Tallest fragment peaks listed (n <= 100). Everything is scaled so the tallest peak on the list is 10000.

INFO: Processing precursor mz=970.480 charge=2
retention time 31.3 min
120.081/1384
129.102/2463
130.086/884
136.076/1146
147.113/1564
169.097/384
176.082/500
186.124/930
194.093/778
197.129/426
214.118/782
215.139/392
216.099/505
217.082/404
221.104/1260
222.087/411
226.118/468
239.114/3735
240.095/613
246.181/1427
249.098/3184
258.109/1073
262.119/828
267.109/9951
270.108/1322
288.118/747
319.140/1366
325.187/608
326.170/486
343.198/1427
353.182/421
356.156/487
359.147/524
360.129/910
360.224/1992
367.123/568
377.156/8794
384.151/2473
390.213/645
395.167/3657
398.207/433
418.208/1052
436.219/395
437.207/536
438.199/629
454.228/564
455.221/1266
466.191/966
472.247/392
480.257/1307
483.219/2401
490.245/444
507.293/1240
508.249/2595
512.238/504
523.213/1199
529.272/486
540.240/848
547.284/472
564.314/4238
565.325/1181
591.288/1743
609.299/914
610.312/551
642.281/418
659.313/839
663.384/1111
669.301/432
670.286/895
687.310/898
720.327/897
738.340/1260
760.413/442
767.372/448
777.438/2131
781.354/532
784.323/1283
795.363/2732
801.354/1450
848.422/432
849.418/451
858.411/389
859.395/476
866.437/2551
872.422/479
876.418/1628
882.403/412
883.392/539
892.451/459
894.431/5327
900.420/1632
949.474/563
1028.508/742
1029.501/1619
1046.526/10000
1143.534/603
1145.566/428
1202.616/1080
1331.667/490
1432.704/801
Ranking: {"HEQLTEGVPGDNVGFNVK": "almost certain"}
Formula: C84H130N24O29
Calculated monoisotopic mass: 1938.9436 Da
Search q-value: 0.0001
Observed mass: 1938.945 Da
Cleavage: one end was not made by the enzyme
Matched peaks: {"F immonium": 120.081, "y1-H2O": 129.102, "y1-NH3": 130.086, "y1": 147.113, "int NV-CO": 186.124, "int VP": 197.129, "int NV": 214.118, "int LT": 215.139, "a2": 239.114, "y2": 246.181, "b2-H2O": 249.098, "int EQ": 258.109, "int FN": 262.119, "b2": 267.109, "int PGD": 270.108, "int TEG": 288.118, "int GFN": 319.140, "y3-NH3": 343.198, "y3": 360.224, "b3-H2O": 377.156, "int PGDN": 384.151, "b3": 395.167, "int NVGF": 418.208, "a4": 480.257, "int PGDNV": 483.219, "b4-H2O": 490.245, "y4": 507.293, "b4": 508.249, "int PGDNVG": 540.240, "y5-NH3": 547.284, "y5": 564.314, "b5-H2O": 591.288, "b5": 609.299, "y6": 663.384, "b6-H2O": 720.327, "b6": 738.340, "a7": 767.372, "b7": 795.363, "a8": 866.437, "b8-H2O": 876.418, "y8": 892.451, "b8": 894.431, "y9": 949.474, "y10-H2O": 1028.508, "y10-NH3": 1029.501, "y10": 1046.526, "y12": 1202.616, "y13": 1331.667, "y14": 1432.704}

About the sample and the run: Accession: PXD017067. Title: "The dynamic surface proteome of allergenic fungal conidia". Recorded for this sample: organism: Alternaria alternata; material: resting conidia. Enzyme: trypsin. For these measurements the instrument was Q Exactive.